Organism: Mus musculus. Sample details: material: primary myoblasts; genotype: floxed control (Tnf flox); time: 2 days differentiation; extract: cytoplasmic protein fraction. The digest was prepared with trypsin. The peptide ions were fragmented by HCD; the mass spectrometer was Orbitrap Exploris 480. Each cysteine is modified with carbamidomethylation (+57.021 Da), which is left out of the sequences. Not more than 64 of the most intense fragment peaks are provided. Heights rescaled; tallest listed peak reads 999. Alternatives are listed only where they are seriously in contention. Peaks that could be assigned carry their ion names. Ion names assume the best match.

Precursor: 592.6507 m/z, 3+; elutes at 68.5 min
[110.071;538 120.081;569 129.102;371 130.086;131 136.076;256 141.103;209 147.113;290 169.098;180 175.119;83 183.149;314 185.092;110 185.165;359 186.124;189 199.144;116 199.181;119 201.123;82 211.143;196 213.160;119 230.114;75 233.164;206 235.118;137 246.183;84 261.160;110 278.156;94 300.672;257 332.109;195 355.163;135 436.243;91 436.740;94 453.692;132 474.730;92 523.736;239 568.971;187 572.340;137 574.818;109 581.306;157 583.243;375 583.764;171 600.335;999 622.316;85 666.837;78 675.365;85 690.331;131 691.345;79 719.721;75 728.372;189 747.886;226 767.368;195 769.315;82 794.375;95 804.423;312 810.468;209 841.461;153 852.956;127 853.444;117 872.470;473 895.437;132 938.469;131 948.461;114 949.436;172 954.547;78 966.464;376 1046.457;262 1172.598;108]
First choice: unassigned